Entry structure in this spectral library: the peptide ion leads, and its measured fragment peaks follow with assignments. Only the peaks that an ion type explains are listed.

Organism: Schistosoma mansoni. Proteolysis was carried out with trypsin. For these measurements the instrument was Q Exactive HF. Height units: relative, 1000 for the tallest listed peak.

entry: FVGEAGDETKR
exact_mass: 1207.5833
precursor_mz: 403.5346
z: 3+
(776.390; 577) (y7)
(705.351; 381) (y6)
(533.303; 205) (y4)
(388.699; 122) (y7^2)
(303.214; 37) (y2)
(219.149; 432) (a2)
(187.071; 231) (int GE)
(175.118; 183) (y1)
(159.076; 178) (int GE-CO)
(120.081; 1000) (immonium F)
(102.055; 109) (immonium E)
(88.040; 29) (immonium D)
(84.081; 248) (immonium K-NH3)
(84.044; 99) (immonium E-H2O)
Est. probability: 99%

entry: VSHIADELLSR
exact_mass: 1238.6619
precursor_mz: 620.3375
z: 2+
(1053.573; 94) (y9)
(916.507; 626) (y8)
(803.424; 1000) (y7)
(732.387; 223) (y6)
(617.362; 197) (y5)
(488.317; 39) (y4)
(437.251; 40) (b4)
(338.182; 46) (int SHI)
(324.166; 198) (b3)
(306.155; 144) (b3-H2O)
(251.150; 90) (int HI)
(225.098; 105) (int SH)
(223.155; 111) (int HI-CO)
(175.119; 141) (y1)
(110.071; 267) (immonium H)
(86.096; 364) (immonium L/I)
Est. probability: 99%

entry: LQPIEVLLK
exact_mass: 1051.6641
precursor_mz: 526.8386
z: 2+
(811.526; 750) (y7)
(714.474; 130) (y6)
(665.425; 107) (int PIEVLL)
(601.390; 188) (y5)
(552.337; 327) (int PIEVL)
(472.349; 74) (y4)
(439.254; 409) (int PIEV)
(373.280; 75) (y3)
(342.201; 78) (int IEV)
(340.186; 315) (int PIE)
(260.196; 57) (y2)
(242.149; 188) (b2)
(229.118; 24) (int EV)
(225.123; 154) (b2-NH3)
(211.144; 111) (int PI)
(183.149; 152) (int PI-CO)
(147.112; 66) (y1)
(130.086; 21) (y1-NH3)
(129.102; 70) (y1-H2O)
(101.071; 25) (immonium Q)
(86.097; 1000) (immonium L/I)
(84.081; 41) (immonium K-NH3)
(84.045; 55) (immonium E-H2O)
Est. probability: 99%

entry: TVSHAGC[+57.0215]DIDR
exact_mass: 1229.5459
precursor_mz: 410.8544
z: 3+
(806.343; 1000) (y7)
(735.311; 622) (y6)
(296.135; 97) (int SHA)
(290.147; 56) (y2)
(225.098; 647) (int SH)
(201.123; 55) (b2)
(197.103; 110) (int SH-CO)
(175.119; 458) (y1)
(173.128; 899) (a2)
(110.071; 465) (immonium H)
(86.097; 270) (immonium L/I)
Est. probability: 98%